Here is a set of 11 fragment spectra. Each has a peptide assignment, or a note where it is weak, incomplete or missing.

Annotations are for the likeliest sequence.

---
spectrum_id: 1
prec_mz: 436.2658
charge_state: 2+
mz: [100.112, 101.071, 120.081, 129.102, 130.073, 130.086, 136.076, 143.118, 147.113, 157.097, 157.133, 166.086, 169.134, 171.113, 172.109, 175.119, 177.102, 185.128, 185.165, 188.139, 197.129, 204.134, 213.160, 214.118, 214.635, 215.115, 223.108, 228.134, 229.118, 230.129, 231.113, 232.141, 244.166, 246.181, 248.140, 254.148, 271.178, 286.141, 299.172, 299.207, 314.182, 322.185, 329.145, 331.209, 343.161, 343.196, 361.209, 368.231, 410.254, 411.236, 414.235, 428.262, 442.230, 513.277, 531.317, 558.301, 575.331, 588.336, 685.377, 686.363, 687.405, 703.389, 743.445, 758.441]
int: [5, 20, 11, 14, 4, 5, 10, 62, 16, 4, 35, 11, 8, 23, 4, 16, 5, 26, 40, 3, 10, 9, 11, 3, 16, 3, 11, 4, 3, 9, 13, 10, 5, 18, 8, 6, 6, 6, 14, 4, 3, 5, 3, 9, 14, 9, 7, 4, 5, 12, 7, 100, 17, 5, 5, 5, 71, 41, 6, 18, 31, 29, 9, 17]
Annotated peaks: 129.102 -> y_1-H2O+, 130.086 -> y_1-NH3+, 147.113 -> y_1+, 157.133 -> a_2+, 185.128 -> b_2+, 214.118 -> int. VGG, 228.134 -> int. AVG, 246.181 -> y_2+, 286.141 -> int. GLD, 343.161 -> int. GGLD, 343.196 -> y_3-H2O+, 361.209 -> y_3+, 531.317 -> y_5+, 588.336 -> y_6+, 687.405 -> y_7+, 758.441 -> y_8+
Candidate peptides:
- LAVGGLDVK (confidence 98%)
Monoisotopic mass: 870.5175 Da | Precursor error: -0.5 ppm | Taxon: Mus musculus

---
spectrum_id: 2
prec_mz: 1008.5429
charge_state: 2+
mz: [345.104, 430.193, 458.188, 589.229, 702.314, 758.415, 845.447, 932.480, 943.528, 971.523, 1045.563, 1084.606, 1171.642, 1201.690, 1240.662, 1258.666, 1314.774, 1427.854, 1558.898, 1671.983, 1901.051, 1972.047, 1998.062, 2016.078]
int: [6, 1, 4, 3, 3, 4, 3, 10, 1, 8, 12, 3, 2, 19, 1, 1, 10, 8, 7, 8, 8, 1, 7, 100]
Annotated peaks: 345.104 -> b_3+, 430.193 -> a_4+, 458.188 -> b_4+, 589.229 -> b_5+, 702.314 -> b_6+, 1201.690 -> y_11+, 1314.774 -> y_12+, 1427.854 -> y_13+, 1558.898 -> y_14+, 1671.983 -> y_15+, 1901.051 -> y_17+, 2016.078 -> precursor+
Candidate peptides:
- DNDIMLIKLSSP(+15.99)VTLNAR (confidence 55%)

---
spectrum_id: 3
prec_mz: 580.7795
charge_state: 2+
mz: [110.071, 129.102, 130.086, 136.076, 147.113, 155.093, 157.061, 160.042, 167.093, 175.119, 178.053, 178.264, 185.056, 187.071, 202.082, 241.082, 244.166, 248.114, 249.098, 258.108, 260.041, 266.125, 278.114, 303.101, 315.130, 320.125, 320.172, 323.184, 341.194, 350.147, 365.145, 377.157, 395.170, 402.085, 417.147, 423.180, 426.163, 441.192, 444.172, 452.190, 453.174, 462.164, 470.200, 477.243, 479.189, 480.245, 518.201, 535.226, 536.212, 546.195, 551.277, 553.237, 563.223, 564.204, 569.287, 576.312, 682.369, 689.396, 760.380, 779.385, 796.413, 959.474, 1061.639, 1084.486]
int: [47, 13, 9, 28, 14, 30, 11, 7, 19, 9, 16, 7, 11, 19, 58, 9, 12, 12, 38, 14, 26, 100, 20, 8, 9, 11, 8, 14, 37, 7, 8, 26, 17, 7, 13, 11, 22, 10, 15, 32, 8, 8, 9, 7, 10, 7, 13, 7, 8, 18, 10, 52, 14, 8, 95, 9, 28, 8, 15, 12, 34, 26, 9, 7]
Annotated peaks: 110.071 -> H immonium, 129.102 -> y_1-H2O+, 130.086 -> y_1-NH3+, 136.076 -> Y immonium, 147.113 -> y_1+, 185.056 -> b_2-NH3+, 202.082 -> b_2+, 323.184 -> y_2-H2O+, 341.194 -> y_2+, 365.145 -> b_3+, 423.180 -> int. PMH(+57.02), 462.164 -> b_4-NH3+, 479.189 -> b_4+, 480.245 -> y_7++, 551.277 -> y_4-H2O+, 569.287 -> y_4+, 682.369 -> y_5+, 779.385 -> y_6-NH3+, 796.413 -> y_6+, 959.474 -> y_7+
Candidate peptides:
- SNYNLPMH(+57.02)K (confidence 75%)

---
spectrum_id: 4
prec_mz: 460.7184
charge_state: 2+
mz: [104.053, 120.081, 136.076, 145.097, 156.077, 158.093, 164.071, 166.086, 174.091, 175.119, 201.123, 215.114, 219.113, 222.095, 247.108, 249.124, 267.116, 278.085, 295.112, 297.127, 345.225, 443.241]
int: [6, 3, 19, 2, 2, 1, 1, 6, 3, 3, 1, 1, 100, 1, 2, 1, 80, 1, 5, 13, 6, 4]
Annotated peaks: nothing assigned
Candidate peptides: no peptide assigned

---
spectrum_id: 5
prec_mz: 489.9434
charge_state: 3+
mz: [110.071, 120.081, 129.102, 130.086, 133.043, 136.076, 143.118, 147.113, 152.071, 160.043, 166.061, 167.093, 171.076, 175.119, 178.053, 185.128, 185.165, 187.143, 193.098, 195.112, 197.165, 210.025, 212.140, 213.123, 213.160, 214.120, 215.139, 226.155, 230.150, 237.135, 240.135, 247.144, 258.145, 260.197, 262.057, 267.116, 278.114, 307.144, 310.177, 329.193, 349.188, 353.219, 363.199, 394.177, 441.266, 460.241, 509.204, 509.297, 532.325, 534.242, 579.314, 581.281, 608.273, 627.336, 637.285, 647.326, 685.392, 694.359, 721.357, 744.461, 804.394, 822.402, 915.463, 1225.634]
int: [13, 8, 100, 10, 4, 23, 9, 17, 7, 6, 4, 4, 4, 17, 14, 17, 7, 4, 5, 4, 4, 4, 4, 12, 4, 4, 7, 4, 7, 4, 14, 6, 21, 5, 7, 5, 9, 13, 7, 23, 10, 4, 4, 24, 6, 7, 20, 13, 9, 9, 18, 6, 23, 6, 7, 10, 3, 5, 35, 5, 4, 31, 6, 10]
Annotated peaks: 110.071 -> H immonium, 129.102 -> y_1-H2O+, 130.086 -> y_1-NH3+, 136.076 -> Y immonium, 147.113 -> y_1+, 310.177 -> y_2+, 579.314 -> y_5+, 1225.634 -> y_11+
Candidate peptides:
- KLPANNHLPTAYK with an M+1 precursor (confidence 70%)

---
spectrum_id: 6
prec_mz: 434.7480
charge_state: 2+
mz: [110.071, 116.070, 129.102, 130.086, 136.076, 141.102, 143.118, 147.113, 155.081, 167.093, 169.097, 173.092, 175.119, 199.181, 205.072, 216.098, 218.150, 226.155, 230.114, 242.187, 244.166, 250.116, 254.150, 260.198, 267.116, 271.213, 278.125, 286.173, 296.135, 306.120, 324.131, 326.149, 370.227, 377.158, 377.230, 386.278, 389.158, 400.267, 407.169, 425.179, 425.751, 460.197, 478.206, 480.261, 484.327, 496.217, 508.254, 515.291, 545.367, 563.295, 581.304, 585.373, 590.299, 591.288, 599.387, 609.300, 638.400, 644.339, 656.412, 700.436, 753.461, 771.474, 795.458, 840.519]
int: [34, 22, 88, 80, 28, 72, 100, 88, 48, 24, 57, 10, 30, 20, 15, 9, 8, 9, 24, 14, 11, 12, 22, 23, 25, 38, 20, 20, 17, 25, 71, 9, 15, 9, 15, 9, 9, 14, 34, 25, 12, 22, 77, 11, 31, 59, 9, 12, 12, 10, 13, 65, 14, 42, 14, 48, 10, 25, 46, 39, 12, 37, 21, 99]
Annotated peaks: 110.071 -> H immonium, 129.102 -> y_1-H2O+, 130.086 -> y_1-NH3+, 147.113 -> y_1+, 242.187 -> y_2-H2O+, 260.198 -> y_2+, 296.135 -> a_2+, 306.120 -> b_2-H2O+, 324.131 -> b_2+, 370.227 -> y_6++, 407.169 -> b_3-H2O+, 425.179 -> b_3+, 478.206 -> b_4-H2O+, 480.261 -> int. H(+57.02)TAL, 496.217 -> b_4+, 545.367 -> y_5+, 581.304 -> a_5+, 591.288 -> b_5-H2O+, 609.300 -> b_5+
Candidate peptides:
- EH(+57.02)TALLK (confidence 70%)

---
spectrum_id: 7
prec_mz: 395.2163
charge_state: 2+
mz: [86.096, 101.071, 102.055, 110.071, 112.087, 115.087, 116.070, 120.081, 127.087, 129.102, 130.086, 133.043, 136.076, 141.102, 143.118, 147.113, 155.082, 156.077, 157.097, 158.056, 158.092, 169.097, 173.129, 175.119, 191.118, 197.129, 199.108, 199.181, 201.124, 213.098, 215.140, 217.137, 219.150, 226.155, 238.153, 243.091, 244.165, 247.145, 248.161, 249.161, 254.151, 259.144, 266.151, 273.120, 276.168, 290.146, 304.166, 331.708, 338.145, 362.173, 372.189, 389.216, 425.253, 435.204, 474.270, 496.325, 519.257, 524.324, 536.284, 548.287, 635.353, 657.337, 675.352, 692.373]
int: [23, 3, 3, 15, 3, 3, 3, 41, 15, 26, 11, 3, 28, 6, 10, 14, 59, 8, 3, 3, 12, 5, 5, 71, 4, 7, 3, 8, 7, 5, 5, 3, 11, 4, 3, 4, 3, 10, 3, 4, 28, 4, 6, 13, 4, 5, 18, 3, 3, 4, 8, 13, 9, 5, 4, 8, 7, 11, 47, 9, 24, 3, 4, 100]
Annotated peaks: 112.087 -> R-NH3 immonium, 120.081 -> F immonium, 127.087 -> a_2+, 129.102 -> int. GV-CO, 155.082 -> b_2+, 157.097 -> int. GV, 158.092 -> y_1-NH3+, 175.119 -> y_1+, 219.150 -> int. VF-CO, 226.155 -> a_3+, 247.145 -> int. VF, 254.151 -> b_3+, 273.120 -> y_2-NH3+, 290.146 -> y_2+, 304.166 -> int. GVF, 362.173 -> int. FVD, 372.189 -> y_3-NH3+, 389.216 -> y_3+, 519.257 -> y_4-NH3+, 536.284 -> y_4+, 635.353 -> y_5+, 675.352 -> y_6-NH3+, 692.373 -> y_6+
Candidate peptides:
- PGVFVDR (confidence 99%)
Monoisotopic mass: 788.4181 Da | Precursor error: -0.1 ppm | Taxon: Mus musculus

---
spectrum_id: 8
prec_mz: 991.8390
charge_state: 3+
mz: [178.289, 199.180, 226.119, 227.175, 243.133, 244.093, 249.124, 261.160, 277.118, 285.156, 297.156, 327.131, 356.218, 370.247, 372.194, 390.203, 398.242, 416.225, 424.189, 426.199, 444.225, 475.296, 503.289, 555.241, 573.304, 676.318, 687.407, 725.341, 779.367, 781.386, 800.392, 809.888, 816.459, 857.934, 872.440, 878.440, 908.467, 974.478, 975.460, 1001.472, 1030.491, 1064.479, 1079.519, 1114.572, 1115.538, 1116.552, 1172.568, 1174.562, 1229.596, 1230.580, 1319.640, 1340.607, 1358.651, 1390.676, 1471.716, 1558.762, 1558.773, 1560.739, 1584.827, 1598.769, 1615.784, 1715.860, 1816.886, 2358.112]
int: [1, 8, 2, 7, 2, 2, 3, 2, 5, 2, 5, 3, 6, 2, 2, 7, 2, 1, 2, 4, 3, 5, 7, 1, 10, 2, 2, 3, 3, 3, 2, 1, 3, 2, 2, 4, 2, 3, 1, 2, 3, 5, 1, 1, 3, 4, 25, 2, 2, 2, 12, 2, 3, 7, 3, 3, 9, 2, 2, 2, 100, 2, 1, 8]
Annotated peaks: 199.180 -> a_2+, 226.119 -> int. PQ, 227.175 -> b_2+, 243.133 -> int. LE, 244.093 -> int. NE, 249.124 -> int. EF-CO, 261.160 -> int. FL, 277.118 -> int. EF, 297.156 -> int. PQA, 356.218 -> b_3+, 372.194 -> int. LEF-H2O, 390.203 -> int. LEF, 444.225 -> int. PQAF, 503.289 -> b_4+, 687.407 -> b_6+, 816.459 -> b_7+, 857.934 -> y_14++, 908.467 -> y_15++, 974.478 -> y_7+, 1079.519 -> y_18++, 1172.568 -> y_9+, 1319.640 -> y_10+, 1390.676 -> y_11+, 1598.769 -> y_13-NH3+, 1615.784 -> y_13+, 2358.112 -> y_20+
Candidate peptides:
- ILEFLAEVNETVPQAFPTH(+57.02)YEEALR (confidence 45%)
- ILEFLAEVNETVPQAFPTHYE(+57.02)EALR (confidence 10%)
- ILEFLAEVNETVPQAFPTHYEE(+57.02)ALR (confidence 10%)
These differ only in where the modification sits.

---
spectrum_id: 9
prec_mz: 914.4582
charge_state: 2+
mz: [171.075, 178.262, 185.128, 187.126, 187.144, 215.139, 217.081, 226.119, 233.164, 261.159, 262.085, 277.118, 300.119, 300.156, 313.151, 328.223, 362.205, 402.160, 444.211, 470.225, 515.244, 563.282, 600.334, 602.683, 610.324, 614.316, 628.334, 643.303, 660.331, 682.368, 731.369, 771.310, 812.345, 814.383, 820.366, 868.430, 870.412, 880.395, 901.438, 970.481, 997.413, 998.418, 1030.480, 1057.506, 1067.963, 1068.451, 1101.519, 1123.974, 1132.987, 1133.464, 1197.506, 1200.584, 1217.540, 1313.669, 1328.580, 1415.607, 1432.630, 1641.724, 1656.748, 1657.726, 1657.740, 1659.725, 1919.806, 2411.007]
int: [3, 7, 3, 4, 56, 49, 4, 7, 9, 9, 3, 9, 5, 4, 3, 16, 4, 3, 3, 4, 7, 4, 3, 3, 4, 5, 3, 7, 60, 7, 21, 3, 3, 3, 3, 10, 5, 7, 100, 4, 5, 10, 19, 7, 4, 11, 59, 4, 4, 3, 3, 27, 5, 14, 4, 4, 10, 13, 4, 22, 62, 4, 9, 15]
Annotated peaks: 185.128 -> b_2+, 300.156 -> int. GEL, 515.244 -> b_6+, 563.282 -> y_5+, 600.334 -> a_7+, 610.324 -> b_7-H2O+, 628.334 -> b_7+, 901.438 -> y_9+, 1030.480 -> y_10+, 1101.519 -> y_11+, 1200.584 -> y_12+, 1313.669 -> y_13+
Candidate peptides:
- LAGSGELVAEPGPSSTEAR (confidence 75%)
- LAGSGELVAEPGSPSTEAR (confidence 15%)
The order of two neighbouring residues is in doubt.

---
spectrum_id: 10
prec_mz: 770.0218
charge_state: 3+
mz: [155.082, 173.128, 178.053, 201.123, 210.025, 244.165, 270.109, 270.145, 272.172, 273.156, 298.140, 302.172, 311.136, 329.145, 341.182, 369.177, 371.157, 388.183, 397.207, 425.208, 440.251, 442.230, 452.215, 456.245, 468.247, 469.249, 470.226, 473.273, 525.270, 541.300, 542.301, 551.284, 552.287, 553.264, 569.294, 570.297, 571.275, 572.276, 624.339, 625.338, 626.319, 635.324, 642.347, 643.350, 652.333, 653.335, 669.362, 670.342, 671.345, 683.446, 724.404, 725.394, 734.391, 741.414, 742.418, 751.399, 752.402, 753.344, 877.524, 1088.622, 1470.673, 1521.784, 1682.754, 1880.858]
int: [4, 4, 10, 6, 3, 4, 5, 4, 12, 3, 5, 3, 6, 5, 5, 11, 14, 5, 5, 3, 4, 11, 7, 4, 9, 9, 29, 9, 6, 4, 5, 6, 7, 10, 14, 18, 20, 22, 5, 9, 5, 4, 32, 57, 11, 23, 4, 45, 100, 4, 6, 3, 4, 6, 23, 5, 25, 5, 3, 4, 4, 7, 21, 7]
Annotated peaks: nothing assigned
Candidate peptides: none found

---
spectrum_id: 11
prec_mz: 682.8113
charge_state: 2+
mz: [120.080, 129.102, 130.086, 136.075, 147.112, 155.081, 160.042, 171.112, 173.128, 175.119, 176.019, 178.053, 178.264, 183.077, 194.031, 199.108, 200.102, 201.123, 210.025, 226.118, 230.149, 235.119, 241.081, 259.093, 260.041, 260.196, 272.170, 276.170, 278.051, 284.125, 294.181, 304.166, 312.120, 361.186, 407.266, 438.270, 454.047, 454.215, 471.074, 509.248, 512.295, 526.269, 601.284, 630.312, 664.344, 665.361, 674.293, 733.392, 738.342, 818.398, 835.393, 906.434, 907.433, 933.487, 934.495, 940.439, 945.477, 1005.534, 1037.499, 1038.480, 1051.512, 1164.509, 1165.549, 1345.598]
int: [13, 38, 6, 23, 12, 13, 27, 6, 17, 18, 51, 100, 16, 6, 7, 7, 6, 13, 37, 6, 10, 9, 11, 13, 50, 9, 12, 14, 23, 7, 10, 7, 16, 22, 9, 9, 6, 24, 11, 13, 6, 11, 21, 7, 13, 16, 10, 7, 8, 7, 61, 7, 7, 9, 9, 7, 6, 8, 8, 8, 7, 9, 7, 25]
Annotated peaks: 120.080 -> F immonium, 129.102 -> y_1-H2O+, 130.086 -> y_1-NH3+, 147.112 -> y_1+, 183.077 -> b_2-NH3+, 200.102 -> b_2+, 276.170 -> y_2-H2O+, 294.181 -> y_2+, 312.120 -> b_3-NH3+, 454.215 -> y_3+, 601.284 -> y_4+, 738.342 -> y_5+, 835.393 -> y_6+, 906.434 -> y_7+, 907.433 -> y_7+ iso1, 1164.509 -> y_9+
Candidate peptides:
- QAEEAPHFC(+57.02)FK with an M+1 precursor (confidence 99%)
Monoisotopic mass: 1362.6027 Da | Taxon: Mus musculus

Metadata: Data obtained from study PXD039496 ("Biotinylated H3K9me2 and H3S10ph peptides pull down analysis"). Organism: Mus musculus. Mouse spermatogonial stem cells were differentiated in vitro for 48 h by co-culture with testicular somatic cells, and lysates were used for pull-down with biotinylated histone H3 peptides. Unmodified H3, H3K9me2 and H3S10ph peptide baits (three replicates each) were compared to identify modification-specific binding proteins. Cleavage enzyme: trypsin. Note that the instrument was Orbitrap Fusion Lumos. The peak lists were processed by MaxQuant, which moves fragments of known charge to their 1+ m/z.